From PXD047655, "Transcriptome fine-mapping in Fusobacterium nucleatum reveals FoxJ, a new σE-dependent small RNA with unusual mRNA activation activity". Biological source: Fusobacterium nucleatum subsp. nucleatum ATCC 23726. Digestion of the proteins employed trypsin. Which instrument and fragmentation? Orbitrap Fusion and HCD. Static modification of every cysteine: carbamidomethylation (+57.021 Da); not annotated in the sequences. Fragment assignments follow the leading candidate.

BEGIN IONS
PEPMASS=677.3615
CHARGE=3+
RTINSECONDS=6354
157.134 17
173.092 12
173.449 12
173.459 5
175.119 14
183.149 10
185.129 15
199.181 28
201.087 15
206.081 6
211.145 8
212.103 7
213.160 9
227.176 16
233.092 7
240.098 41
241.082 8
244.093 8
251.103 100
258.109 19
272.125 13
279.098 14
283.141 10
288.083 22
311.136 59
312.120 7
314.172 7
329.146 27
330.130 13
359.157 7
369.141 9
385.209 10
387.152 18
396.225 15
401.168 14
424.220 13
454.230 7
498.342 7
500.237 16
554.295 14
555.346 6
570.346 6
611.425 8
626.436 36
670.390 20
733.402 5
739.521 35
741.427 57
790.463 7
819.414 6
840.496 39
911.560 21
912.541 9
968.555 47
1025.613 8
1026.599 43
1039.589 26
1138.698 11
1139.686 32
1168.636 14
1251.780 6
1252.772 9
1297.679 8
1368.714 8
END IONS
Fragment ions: {"y5": 626.436, "y6": 739.521, "y8": 911.560, "y9": 1026.599, "y10": 1139.686, "y10 2+": 570.346, "y11": 1252.772, "b2": 279.098, "a2": 251.103, "GDV internal": 272.125, "DGD internal": 288.083, "GDVL internal": 385.209, "DGDV internal": 387.152, "IN[+0.9840]GD internal": 401.168}
Candidate sequences:
* DYDGDVLIIN[+0.9840]GDIPLIRK (fairly high, 90%)
PTMs: deamidation on N10
Elemental formula: C91H148N22O30
Calculated mass: 2029.0732 Da
Precursor error: -5.2 ppm
Matched intensity: 33%
Protein's organism: Fusobacterium nucleatum
Order not fixed by the main ion series: D1-Y2, D3-L7, G11-D12, P14-K18